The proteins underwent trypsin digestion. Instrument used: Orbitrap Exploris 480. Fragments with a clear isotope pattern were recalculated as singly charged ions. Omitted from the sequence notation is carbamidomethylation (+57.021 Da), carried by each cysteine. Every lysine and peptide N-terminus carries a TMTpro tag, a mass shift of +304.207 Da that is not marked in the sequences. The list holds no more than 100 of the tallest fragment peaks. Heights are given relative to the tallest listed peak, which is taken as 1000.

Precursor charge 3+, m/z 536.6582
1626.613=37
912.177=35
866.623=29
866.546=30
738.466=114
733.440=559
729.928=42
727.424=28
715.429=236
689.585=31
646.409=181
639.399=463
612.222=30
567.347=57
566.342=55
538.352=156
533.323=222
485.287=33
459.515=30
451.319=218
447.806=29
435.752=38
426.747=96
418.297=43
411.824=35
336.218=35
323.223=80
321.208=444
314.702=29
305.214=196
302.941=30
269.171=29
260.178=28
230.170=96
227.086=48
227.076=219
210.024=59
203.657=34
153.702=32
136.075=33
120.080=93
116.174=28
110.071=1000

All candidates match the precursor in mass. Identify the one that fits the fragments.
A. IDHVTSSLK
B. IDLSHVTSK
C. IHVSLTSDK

It is B, IDLSHVTSK. Matched ions (b and y): 5 for A, 10 for B and 3 for C.

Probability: 0.99
Marked peaks: 110.071 Imm-H, 305.214 cleaved tag, 418.297 b1, 426.747 b5-H2O++, 435.752 b5++, 451.319 y1, 485.287 b6++, 533.323 b2, 538.352 y2, 639.399 y3, 646.409 b3, 715.429 b4-H2O, 733.440 b4, 738.466 y4